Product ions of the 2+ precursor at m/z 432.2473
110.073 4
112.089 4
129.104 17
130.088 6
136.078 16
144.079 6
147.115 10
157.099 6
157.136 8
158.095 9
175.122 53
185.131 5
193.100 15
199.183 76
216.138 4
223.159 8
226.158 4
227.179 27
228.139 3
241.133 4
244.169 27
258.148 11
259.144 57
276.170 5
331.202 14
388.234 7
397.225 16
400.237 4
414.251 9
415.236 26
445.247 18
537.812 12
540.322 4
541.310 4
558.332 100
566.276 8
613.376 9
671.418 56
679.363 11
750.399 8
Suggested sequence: LAINNYR
Est. probability: 0.95
Formula: C38H62N12O11; Monoisotopic mass: 862.4661 Da; Error: +16.1 ppm; Matched intensity: 18%; Residues the ladder does not order: N4-Y6
Fragment annotation:
112.089,Imm-R-NH3
136.078,Imm-Y
157.136,a2
158.095,y1-NH3
175.122,y1
185.131,b2
566.276,y4
679.363,y5
750.399,y6

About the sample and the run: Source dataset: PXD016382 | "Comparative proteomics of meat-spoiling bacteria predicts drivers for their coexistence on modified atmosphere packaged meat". Sample conditions: material: bacterial cells; medium: meat simulation medium; time: exponential growth phase. Protease for the digest: trypsin. Setup: Q Exactive HF-X, HCD.